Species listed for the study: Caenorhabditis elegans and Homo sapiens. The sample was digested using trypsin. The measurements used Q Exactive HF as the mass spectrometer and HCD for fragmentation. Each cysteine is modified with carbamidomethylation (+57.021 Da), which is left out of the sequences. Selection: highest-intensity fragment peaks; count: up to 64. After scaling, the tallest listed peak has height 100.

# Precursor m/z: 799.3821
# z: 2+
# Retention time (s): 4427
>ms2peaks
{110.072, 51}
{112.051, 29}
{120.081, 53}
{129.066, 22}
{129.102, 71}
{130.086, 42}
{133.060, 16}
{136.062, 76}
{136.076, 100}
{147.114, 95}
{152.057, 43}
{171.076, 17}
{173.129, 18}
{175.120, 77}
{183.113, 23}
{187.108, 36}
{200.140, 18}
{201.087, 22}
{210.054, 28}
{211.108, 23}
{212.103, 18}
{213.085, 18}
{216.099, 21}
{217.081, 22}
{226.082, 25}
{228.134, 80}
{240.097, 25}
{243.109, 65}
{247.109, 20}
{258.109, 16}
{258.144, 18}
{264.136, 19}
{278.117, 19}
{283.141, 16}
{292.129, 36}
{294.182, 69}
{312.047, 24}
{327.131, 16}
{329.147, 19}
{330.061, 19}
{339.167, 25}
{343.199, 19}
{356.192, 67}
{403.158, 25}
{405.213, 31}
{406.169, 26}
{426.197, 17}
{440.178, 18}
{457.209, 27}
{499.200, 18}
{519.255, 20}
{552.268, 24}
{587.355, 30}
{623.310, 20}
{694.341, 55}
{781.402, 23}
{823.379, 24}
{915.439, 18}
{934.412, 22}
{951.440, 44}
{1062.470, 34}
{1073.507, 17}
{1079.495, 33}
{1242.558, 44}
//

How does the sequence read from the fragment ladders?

For precursor m/z 799.3821 and charge 2+: neutral mass 1596.750 Da.

We read the y series from the C-terminus, starting from water plus a proton (19.018):
y1 147.114: +128.096 = K
y2 294.182: +147.068 = F
y4 552.268: +258.086 = tentatively E + E
y5 623.310: +71.042 = A
y6 694.341: +71.031 = A
y7 823.379: +129.038 = E
y8 951.440: +128.061 = Q
y9 1079.495: +128.055 = Q
y10 1242.558: +163.063 = Y
Final y -> MH+: 355.20 = an open gap

Reading from the N-terminal end, the b series starts at a proton (1.007):
b2 228.134: +227.127 = tentatively A + R, or L/I + N, or Q + V, order unknown
b3 356.192: +128.058 = Q
b4 519.255: +163.063 = Y

Partial sequence: [227.127]QYQQEAA[258.086]FK.

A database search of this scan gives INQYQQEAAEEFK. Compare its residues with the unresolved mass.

IN weighs 227.127, for the gap of 227.127.
EE weighs 258.085, for the gap of 258.086.
Total: 1596.742 Da calculated, 1596.750 Da from the precursor.

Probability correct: 0.99
Annotation:
Imm-F: 120.081
y1-H2O: 129.102
y1-NH3: 130.086
Imm-Y: 136.076
y1: 147.114
a2: 200.140
internal EA: 201.087
b2-NH3: 211.108
b2: 228.134
internal QE-H2O: 240.097
internal NQ: 243.109
internal QE: 258.109
internal QY-CO: 264.136
internal QY: 292.129
y2: 294.182
internal QEA: 329.147
b3-NH3: 339.167
b3: 356.192
y3-H2O: 405.213
internal NQY: 406.169
b4: 519.255
y4: 552.268
y5: 623.310
y6: 694.341
y7: 823.379
y8-NH3: 934.412
y8: 951.440
y9-NH3: 1062.470
y9: 1079.495
y10: 1242.558